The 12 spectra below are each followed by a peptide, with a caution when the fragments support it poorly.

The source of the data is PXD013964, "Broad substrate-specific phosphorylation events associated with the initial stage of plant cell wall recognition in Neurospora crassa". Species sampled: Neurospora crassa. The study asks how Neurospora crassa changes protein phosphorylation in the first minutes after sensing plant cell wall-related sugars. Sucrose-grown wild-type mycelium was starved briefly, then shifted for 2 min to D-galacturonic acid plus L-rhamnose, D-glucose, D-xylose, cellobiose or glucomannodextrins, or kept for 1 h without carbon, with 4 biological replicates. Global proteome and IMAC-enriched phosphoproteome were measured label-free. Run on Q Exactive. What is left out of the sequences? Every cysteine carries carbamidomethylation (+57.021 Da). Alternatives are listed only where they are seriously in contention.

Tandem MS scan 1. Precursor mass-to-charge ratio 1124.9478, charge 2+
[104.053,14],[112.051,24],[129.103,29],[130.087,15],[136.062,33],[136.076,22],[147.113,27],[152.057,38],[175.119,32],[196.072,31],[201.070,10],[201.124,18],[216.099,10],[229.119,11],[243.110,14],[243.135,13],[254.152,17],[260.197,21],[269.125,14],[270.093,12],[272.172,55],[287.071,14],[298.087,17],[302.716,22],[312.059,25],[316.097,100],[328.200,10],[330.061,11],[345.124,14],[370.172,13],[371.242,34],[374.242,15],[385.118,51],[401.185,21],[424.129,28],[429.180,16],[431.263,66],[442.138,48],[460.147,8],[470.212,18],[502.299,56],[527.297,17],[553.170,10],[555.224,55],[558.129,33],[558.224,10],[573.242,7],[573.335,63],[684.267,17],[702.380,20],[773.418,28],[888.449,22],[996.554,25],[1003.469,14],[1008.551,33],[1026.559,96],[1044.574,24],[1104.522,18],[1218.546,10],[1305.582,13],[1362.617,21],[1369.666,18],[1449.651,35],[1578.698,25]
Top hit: GSS[+79.9663]MDIESGSNTDDAEAAGNLK
Estimated probability: 60%
Lower-ranked matches: GS[+79.9663]SMDIESGSNTDDAEAAGNLK (prob. 35%)
Too few site-determining ions to place the modification firmly.
Neutral mass: 2247.881 Da
Ion assignments, taking the likeliest candidate: 431.263 is y4+ | 573.335 is y6+ | 502.299 is y5+ | 1449.651 is y15+ | 558.129 is b5+ | 129.103 is y1-H2O+ | 773.418 is y8+ | 147.113 is y1+ | 1578.698 is y16+ | 312.059 is b3+ | 888.449 is y9+ | 1362.617 is y14+ | 260.197 is y2+ | 702.380 is y7+ | 1104.522 is y11+ | 374.242 is y3+ | 130.087 is y1-NH3+ | 1003.469 is y10+ | 104.053 is imm. M | 243.110 is int AGN | 345.124 is b4-H3PO4+ | 1305.582 is y13+ | 1218.546 is y12+ | 460.147 is b5-H3PO4+ | 573.242 is b6-H3PO4+

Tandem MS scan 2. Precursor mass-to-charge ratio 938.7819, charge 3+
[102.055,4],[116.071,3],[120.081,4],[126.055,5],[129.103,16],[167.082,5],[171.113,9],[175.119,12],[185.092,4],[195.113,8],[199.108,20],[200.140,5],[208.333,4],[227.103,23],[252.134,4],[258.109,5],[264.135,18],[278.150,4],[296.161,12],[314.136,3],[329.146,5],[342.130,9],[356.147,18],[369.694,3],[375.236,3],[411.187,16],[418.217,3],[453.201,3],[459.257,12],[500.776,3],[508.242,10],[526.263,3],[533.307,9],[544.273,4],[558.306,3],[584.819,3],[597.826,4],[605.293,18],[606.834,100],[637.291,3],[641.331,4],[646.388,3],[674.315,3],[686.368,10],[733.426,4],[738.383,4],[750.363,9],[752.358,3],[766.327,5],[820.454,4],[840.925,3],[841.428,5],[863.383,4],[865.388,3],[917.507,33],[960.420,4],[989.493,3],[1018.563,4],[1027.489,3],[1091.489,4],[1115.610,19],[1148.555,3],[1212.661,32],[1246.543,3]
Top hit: unassigned
Neutral mass: 2813.324 Da

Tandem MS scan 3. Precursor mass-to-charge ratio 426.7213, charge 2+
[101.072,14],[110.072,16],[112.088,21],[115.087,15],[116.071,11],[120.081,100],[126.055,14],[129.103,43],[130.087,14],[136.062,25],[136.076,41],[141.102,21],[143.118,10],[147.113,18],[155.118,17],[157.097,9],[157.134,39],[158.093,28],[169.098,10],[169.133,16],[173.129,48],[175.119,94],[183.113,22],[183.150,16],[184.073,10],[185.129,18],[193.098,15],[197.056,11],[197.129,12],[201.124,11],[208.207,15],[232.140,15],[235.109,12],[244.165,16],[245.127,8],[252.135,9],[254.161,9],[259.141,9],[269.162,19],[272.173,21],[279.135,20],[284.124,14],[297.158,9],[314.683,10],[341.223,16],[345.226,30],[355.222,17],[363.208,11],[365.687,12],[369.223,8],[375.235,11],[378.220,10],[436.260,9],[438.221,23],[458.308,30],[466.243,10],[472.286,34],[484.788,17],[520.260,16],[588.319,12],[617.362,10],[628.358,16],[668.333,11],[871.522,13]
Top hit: NS[+79.9663]LLLGR
Estimated probability: 99%
Mods: phosphorylation on S2
Neutral mass: 851.428 Da
Ion assignments: 175.119 is y1+ | 458.308 is y4+ | 345.226 is y3+ | 158.093 is y1-NH3+ | 112.088 is imm. R-NH3 | 232.140 is y2+ | 184.073 is b2-H3PO4+ | 297.158 is b3-H3PO4+

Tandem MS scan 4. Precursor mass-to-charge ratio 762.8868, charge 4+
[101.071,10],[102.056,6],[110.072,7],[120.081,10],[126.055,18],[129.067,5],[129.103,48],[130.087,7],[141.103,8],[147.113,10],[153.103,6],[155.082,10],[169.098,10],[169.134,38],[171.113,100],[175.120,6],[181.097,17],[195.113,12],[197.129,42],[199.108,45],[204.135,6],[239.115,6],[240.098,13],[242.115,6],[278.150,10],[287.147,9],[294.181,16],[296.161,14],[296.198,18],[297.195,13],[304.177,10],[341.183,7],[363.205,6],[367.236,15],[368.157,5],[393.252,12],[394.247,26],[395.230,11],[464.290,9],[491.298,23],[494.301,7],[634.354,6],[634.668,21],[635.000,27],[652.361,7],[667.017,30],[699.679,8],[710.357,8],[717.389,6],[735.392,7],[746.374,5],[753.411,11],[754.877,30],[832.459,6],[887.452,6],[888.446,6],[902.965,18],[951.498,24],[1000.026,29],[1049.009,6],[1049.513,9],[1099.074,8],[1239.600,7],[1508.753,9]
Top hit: none found
Neutral mass: 3047.518 Da

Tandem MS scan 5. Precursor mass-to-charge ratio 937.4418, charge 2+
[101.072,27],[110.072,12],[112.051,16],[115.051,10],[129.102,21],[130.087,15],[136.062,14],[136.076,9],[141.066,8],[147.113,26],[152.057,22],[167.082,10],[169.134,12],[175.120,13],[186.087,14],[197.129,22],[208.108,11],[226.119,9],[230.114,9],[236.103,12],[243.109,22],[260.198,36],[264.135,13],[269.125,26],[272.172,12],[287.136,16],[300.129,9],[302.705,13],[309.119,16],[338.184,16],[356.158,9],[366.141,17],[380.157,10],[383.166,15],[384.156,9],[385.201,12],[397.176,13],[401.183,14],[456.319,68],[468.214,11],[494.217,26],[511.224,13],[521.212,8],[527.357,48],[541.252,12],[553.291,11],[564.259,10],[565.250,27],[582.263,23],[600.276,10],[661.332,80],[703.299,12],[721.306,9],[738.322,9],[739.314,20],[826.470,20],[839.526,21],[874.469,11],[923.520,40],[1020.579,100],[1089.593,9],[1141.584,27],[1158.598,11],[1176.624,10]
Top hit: GGQGTQASS[+79.9663]PPPSDAPVIK
Estimated probability: 90%
Lower-ranked matches: GGQGTQAS[+79.9663]SPPPSDAPVIK (prob. 10%)
Too few site-determining ions to place the modification firmly.
Mods: phosphorylation on S9
Neutral mass: 1872.869 Da
Ion assignments, taking the likeliest candidate: 1020.579 is y10+ | 456.319 is y4+ | 527.357 is y5+ | 923.520 is y9+ | 260.198 is y2+ | 101.072 is imm. Q | 269.125 is int QGT-H2O | 147.113 is y1+ | 582.263 is b7-H2O+ | 197.129 is int PV | 243.109 is b3+ | 129.102 is y1-H2O+ | 826.470 is y8+ | 287.136 is int QGT | 383.166 is b5-H2O+ | 130.087 is y1-NH3+ | 186.087 is int GQ | 401.183 is b5+ | 511.224 is b6-H2O+ | 397.176 is int PPSD | 169.134 is int PV-CO | 468.214 is int PPSDA | 1176.624 is y12-H3PO4+ | 115.051 is b2+ | 600.276 is b7+ | 384.156 is b5-NH3+ | 230.114 is int TQ | 1089.593 is y11-H3PO4+ | 300.129 is b4+

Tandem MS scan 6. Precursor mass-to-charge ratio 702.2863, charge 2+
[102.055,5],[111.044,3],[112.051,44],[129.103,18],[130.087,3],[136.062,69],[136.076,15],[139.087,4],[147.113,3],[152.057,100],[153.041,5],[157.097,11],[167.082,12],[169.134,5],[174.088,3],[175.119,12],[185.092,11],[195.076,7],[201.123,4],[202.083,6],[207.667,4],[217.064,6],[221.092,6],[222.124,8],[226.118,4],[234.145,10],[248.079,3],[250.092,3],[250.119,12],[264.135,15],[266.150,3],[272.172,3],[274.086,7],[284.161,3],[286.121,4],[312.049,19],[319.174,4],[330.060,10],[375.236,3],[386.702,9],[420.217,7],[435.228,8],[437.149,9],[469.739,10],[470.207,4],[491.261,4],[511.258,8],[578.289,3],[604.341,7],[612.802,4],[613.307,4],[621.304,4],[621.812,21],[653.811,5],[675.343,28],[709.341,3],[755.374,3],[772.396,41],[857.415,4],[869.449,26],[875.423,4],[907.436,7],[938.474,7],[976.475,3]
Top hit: YGM[+15.9949]S[+79.9663]PPPSATGSR
Estimated probability: 99%
Mods: oxidation on M3 and phosphorylation on S4
Neutral mass: 1402.558 Da
Ion assignments: 772.396 is y8+ | 675.343 is y7+ | 869.449 is y9+ | 136.076 is imm. Y | 175.119 is y1+ | 469.739 is y10-H3PO4++ | 386.702 is y8++ | 437.149 is b4-H3PO4+ | 435.228 is y9++ | 511.258 is int PPSATG | 420.217 is y4+ | 938.474 is y10-H3PO4+ | 221.092 is b2+ | 319.174 is y3+ | 491.261 is y5+ | 578.289 is y6+ | 755.374 is y8-NH3+

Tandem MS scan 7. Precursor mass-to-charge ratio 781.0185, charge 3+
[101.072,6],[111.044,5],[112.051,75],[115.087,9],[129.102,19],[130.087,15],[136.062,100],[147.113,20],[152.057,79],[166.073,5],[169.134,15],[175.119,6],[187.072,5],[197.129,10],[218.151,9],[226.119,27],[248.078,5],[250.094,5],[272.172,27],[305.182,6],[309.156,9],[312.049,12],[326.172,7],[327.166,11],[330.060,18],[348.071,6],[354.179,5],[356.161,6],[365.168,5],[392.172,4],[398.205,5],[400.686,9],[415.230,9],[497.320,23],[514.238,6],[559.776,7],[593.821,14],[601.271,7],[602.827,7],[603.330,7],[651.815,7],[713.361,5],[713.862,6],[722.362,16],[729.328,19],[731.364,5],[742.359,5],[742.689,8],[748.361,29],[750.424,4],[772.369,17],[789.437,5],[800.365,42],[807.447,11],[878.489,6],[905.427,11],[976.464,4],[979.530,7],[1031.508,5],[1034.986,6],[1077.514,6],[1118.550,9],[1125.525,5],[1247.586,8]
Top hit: NRNESQAPVESSDS[+79.9663]RPTTSAK
Estimated probability: 70%
Lower-ranked matches: NRNESQAPVESSDSRPTT[+79.9663]SAK (prob. 10%); NRNESQAPVESSDSRPT[+79.9663]TSAK (prob. 10%); NRNESQAPVESS[+79.9663]DSRPTTSAK (prob. 5%)
Too few site-determining ions to place the modification firmly.
Neutral mass: 2340.034 Da
Ion assignments, taking the likeliest candidate: 800.365 is b7+ | 748.361 is prec-H3PO4+++ | 147.113 is y1+ | 129.102 is y1-H2O+ | 729.328 is b6+ | 772.369 is a7+ | 722.362 is y14-H3PO4++ | 130.087 is y1-NH3+ | 400.686 is b7++ | 415.230 is y8-H3PO4++ | 1118.550 is y11-H3PO4+ | 218.151 is y2+ | 1247.586 is y12-H3PO4+ | 326.172 is int PVE | 601.271 is b5+ | 559.776 is y11-H3PO4++ | 305.182 is y3+ | 514.238 is b4+ | 356.161 is b6-H2O++ | 101.072 is imm. Q | 1125.525 is b10+ | 1031.508 is y10-H3PO4+ | 365.168 is b6++ | 392.172 is b7-NH3++

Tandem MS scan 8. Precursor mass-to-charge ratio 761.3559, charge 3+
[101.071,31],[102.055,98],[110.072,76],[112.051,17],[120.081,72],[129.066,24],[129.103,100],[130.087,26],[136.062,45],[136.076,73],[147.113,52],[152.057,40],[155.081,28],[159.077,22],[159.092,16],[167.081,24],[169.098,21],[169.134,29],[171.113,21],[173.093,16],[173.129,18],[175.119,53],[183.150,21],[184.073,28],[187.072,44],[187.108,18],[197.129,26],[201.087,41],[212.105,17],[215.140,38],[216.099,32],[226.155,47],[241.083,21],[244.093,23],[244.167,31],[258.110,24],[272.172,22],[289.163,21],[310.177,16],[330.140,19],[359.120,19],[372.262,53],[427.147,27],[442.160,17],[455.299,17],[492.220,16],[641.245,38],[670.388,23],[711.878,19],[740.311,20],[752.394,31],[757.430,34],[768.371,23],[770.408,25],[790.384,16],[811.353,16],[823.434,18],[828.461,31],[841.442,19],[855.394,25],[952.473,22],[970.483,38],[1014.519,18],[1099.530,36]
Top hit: EIERLEAEEAGEASGSAT[+79.9663]PKK
Estimated probability: 95%
Mods: phosphorylation on T18
Neutral mass: 2281.046 Da
Ion assignments: 129.103 is y1-H2O+ | 102.055 is a1+ | 372.262 is y3+ | 147.113 is y1+ | 970.483 is b8+ | 215.140 is a2+ | 1099.530 is b9+ | 757.430 is y8-H3PO4+ | 216.099 is int ASG | 828.461 is y9-H3PO4+ | 752.394 is b6-H2O+ | 130.087 is y1-NH3+ | 855.394 is y8+ | 770.408 is b6+ | 258.110 is int EAG | 670.388 is y7-H3PO4+ | 768.371 is y7+ | 952.473 is b8-H2O+ | 841.442 is b7+ | 823.434 is b7-H2O+ | 1014.519 is y11-H3PO4+ | 455.299 is y4-H3PO4+

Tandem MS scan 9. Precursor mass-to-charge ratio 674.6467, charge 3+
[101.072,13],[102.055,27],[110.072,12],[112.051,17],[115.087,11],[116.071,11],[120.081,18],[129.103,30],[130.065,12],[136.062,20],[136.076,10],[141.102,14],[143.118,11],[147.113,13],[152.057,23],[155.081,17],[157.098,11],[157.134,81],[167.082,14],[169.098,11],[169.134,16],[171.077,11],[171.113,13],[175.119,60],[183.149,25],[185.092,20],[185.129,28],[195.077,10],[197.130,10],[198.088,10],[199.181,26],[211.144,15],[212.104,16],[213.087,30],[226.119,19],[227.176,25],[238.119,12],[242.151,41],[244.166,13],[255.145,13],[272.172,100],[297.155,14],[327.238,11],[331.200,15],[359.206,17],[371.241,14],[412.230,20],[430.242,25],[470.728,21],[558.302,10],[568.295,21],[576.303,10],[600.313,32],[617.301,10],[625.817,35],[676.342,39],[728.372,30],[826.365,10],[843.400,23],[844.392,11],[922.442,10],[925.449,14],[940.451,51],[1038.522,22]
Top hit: AIGLTGNGSVNPDS[+79.9663]TQASPR
Estimated probability: 60%
Lower-ranked matches: AIGLTGNGSVNPDST[+79.9663]QASPR (prob. 35%)
Too few site-determining ions to place the modification firmly.
Neutral mass: 2020.918 Da
Ion assignments, taking the likeliest candidate: 272.172 is y2+ | 157.134 is a2+ | 175.119 is y1+ | 940.451 is y9-H3PO4+ | 242.151 is b3+ | 728.372 is y7-H3PO4+ | 185.129 is b2+ | 430.242 is y4+ | 843.400 is y8-H3PO4+ | 470.728 is y9-H3PO4++ | 412.230 is y4-H2O+ | 359.206 is y3+ | 101.072 is imm. Q | 255.145 is y2-NH3+ | 844.392 is y8-H3PO4+ M+1 | 558.302 is y5+

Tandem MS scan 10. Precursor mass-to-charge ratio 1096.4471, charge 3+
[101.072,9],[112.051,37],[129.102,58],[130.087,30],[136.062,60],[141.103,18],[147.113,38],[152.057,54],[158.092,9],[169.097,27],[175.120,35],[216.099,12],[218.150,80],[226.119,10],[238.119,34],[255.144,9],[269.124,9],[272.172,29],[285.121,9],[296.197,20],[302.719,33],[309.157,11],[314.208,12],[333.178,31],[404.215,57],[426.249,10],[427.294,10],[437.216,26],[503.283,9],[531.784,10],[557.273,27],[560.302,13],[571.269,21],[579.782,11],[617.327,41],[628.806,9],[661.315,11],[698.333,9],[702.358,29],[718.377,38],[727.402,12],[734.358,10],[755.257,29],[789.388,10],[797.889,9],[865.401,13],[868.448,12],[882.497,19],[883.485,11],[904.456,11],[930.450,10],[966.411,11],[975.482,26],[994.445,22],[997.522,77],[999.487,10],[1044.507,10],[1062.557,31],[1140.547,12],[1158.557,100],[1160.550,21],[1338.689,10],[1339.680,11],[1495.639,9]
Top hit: unknown
Neutral mass: 3286.319 Da

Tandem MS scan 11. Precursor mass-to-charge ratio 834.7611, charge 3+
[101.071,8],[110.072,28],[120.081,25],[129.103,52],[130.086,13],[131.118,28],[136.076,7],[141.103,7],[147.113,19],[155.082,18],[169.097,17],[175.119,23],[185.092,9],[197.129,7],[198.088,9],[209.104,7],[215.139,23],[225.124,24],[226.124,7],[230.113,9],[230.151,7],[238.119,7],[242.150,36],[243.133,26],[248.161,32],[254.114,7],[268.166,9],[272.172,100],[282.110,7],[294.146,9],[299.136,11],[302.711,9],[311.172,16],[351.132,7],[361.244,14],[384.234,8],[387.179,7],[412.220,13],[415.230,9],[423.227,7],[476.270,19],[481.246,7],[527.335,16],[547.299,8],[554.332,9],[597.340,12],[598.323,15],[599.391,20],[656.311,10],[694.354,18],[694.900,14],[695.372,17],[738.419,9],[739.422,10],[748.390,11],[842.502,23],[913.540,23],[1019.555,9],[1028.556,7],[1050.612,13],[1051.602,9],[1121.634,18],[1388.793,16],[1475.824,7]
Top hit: not identified
Neutral mass: 2501.261 Da

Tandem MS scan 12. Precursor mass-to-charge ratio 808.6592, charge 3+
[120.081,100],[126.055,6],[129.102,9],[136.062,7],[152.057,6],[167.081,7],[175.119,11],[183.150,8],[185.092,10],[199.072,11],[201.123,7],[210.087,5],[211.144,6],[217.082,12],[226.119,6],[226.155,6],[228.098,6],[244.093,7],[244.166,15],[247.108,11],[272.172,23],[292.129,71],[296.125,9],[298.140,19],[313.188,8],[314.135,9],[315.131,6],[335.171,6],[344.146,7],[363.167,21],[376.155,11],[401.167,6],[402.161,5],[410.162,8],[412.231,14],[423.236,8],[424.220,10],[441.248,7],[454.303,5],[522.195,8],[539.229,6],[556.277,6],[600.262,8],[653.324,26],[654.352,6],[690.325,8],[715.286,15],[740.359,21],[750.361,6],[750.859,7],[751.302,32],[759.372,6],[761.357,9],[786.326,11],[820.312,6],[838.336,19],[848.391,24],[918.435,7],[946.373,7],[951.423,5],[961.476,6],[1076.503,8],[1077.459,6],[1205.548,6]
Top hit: unassigned
Neutral mass: 2422.956 Da